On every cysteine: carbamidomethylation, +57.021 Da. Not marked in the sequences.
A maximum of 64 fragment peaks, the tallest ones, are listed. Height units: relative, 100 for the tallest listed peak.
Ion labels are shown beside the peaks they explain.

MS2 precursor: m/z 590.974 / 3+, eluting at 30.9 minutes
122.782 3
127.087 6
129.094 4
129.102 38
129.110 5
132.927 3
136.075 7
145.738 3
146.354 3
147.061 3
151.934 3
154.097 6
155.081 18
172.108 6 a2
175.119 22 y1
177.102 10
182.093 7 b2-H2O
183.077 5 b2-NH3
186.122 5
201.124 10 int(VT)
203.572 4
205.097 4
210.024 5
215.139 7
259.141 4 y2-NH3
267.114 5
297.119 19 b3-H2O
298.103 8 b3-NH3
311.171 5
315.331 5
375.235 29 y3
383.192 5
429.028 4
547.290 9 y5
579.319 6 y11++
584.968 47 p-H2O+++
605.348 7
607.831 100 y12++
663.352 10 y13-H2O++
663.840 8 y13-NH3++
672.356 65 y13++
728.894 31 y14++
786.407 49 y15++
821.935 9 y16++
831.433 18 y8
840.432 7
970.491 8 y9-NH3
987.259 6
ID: QADLEGAVRGVQGDVTR (confidence 99%)
Bond coverage: 10 of 16 | Organism: Salmo salar | Residues the ladder does not order: A7-R9, G10-Q12, G13-D14, V15-T16

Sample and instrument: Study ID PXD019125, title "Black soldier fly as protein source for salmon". Sample from Salmo salar. Sample details: material: skin mucus; time: 7 weeks of feeding. The sample was digested using trypsin. The measurements used Q Exactive as the mass spectrometer and HCD for fragmentation.